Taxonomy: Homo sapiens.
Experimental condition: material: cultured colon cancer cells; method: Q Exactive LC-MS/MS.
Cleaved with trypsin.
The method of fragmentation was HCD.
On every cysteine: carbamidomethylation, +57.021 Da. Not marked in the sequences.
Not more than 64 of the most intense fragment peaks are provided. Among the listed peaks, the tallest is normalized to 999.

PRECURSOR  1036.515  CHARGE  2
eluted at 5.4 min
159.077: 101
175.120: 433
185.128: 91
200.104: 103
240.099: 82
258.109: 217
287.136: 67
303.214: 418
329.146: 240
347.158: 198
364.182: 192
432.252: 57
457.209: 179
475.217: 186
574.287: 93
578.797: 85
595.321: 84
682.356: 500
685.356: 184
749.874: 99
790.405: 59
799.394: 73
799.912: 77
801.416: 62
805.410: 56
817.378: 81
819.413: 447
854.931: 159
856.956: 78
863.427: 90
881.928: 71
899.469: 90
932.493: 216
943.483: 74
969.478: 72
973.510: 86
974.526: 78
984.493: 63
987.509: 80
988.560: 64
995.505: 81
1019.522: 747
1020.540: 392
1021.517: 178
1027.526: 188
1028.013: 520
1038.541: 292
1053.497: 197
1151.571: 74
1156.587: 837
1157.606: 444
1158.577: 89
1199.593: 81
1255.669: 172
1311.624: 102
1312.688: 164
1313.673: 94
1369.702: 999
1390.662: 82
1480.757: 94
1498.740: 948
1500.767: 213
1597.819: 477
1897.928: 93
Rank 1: TSSAQVEGGVHSLHSYEKR
How sure: near certain, 99%
Modified residues: none; Formula: C87H138N28O31; Calculated monoisotopic mass: 2071.0083 Da; Bonds covered: 15 of 18; Protein's organism: Homo sapiens
What each peak is: 175.120 is y1 +R; 303.214 is y2 +K; 432.252 is y3 +E; 595.321 is y4 +Y; 682.356 is y5 +S; 819.413 is y6 +H; 932.493 is y7 +L; 1019.522 is y8 +S; 1156.587 is y9 +H; 578.797 is y9^2; 1255.669 is y10 +V; 1312.688 is y11 +G; 1369.702 is y12 +G; 685.356 is y12^2; 1498.740 is y13 +E; 749.874 is y13^2; 1597.819 is y14 +V; 799.394 is y14^2; 863.427 is y15^2 +Q; 347.158 is b4; 475.217 is b5 +Q; 574.287 is b6 +V; 817.378 is b9 +EGG; 1053.497 is b11 +VH; 1390.662 is b14 +SLH; 1897.928 is b18; 801.416 is y6-18; 1480.757 is y13-18; 790.405 is y14-18^2; 854.931 is y15-17^2; 258.109 is b3-18; 329.146 is b4-18; 457.209 is b5-18; 1027.526 is precursor-18^2; 1028.013 is precursor-17^2; 159.077 is int SA; 200.104 is int AQ; 287.136 is int SAQ